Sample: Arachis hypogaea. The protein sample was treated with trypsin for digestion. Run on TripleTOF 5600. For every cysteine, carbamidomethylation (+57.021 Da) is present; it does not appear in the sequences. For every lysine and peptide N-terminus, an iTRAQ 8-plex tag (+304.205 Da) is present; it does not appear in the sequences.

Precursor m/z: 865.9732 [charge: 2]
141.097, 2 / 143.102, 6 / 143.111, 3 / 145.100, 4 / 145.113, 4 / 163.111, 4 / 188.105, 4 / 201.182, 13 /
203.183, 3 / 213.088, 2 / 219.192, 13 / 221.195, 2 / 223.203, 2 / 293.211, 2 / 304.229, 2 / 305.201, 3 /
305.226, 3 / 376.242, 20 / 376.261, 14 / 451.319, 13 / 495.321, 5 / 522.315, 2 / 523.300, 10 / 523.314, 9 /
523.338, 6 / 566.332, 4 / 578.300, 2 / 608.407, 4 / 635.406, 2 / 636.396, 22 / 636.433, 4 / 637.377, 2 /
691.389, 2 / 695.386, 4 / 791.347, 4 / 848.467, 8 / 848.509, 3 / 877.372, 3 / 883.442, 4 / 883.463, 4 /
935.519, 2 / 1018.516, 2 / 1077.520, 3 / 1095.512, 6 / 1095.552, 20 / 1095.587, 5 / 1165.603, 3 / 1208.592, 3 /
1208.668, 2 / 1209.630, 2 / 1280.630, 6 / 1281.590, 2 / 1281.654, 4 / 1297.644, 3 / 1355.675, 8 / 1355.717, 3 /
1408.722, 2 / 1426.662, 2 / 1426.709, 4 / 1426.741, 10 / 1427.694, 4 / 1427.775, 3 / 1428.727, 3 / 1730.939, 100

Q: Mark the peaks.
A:
451.32 → y1
695.39 → y3
883.46 → y5
1095.55 → y7
1355.72 → y9
523.31 → b2
636.40 → b3
848.47 → b5
935.52 → b6
1165.60 → b8
1280.63 → b9
1077.52 → y7-H2O
495.32 → a2
608.41 → a3
1730.94 → parent

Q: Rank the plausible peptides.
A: AFLPDSTEDK
Conf.: 99%

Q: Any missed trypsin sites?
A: It has none.

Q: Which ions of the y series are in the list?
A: y1, y3, y5, y7 and y9.